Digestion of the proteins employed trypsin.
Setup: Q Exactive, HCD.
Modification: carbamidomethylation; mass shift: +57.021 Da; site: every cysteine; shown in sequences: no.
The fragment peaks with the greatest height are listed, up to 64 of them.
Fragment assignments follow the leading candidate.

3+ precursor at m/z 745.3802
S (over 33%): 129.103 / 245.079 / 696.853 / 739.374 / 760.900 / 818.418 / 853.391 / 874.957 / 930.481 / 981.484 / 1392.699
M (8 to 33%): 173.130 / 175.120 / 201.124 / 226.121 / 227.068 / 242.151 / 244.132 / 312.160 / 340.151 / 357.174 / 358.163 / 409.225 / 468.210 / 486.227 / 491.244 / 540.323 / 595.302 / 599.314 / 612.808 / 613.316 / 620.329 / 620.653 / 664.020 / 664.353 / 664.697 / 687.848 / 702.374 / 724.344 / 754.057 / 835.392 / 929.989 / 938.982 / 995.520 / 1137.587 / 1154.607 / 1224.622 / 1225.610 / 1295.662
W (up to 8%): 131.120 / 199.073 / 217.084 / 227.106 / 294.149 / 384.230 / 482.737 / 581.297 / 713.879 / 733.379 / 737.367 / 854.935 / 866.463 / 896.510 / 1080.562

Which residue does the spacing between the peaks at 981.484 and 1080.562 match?
Observed difference: 99.078. Matching residue: valine (V). Residue mass: 99.068.

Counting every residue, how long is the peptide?
The peptide has 19 residues.

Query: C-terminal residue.
Arginine (R)

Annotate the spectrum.
175.120 y1 +R
409.225 y3 +YA
595.302 y4 +W
724.344 y5 +E
853.391 y6 +E
981.484 y7 +K
491.244 y7(2+)
1080.562 y8 +V
1137.587 y9 +G
1224.622 y10 +S
612.808 y10(2+)
1295.662 y11 +A
1392.699 y12 +P
696.853 y12(2+)
760.900 y13(2+) +K
818.418 y14(2+) +D
874.957 y15(2+) +L
938.982 y16(2+) +Q
995.520 y17(2+) +L
664.020 y17(3+)
245.079 b2 +ED
358.163 b3 +L
486.227 b4 +Q
599.314 b5 +L
835.392 y6-H2O
482.737 y7-NH3(2+)
687.848 y12-H2O(2+)
929.989 y16-H2O(2+)
930.481 y16-NH3(2+)
227.068 b2-H2O
340.151 b3-H2O
468.210 b4-H2O
581.297 b5-H2O
217.084 a2
739.374 precursor-H2O(3+)
242.151 int LQ
244.132 int DK
384.230 int KPAS
664.353 y17(3+) isotope

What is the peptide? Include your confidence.
EDLQLDKPASGVKEEWYAR (99%)